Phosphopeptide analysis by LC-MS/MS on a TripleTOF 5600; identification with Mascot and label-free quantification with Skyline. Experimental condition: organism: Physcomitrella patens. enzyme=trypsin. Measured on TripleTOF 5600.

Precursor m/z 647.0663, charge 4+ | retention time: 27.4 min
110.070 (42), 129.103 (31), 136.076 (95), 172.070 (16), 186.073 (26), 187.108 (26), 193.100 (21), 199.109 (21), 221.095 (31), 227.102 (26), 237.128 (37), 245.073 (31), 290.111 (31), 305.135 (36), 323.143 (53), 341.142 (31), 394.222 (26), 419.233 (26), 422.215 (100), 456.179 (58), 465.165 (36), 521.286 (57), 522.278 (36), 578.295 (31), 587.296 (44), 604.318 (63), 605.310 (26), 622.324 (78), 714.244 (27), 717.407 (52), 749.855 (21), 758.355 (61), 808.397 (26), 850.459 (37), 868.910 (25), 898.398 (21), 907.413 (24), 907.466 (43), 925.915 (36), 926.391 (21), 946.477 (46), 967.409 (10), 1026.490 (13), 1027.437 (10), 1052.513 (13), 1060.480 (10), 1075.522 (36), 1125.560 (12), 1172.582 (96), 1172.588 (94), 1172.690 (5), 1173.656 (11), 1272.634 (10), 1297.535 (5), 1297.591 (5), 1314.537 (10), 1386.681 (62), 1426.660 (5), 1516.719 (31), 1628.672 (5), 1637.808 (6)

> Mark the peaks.
717.407 [y6+], 946.477 [y8+], 1075.522 [y9+], 1172.582 [y10+], 1386.681 [y12+], 758.355 [y13++], 925.915 [y16++], 323.143 [b3+], 422.215 [b4+], 521.286 [b5+], 622.324 [b6+], 907.466 [b9+], 129.103 [y1-H2O+], 749.855 [y13-NH3++], 305.135 [b3-H2O+], 604.318 [b6-H2O+], 605.310 [b6-NH3+], 1052.513 [b10-H2O+], 1297.591 [b12-NH3+], 926.391 [b17-NH3++], 199.109 [int PE-CO], 227.102 [int PE], 341.142 [int PEN], 110.070 [immonium H], 136.076 [immonium Y]

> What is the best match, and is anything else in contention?
- NAHVVTIDGYEDVPENDEEALKK (99%)

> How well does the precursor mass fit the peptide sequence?
Theoretical m/z = 647.0646, thus error = +2.6 ppm.

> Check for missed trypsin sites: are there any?
The peptide has 1, after K22.

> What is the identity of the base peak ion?
m/z 422.215 is due to b4+, that is, the first 4 residues (NAHV), charge 1+.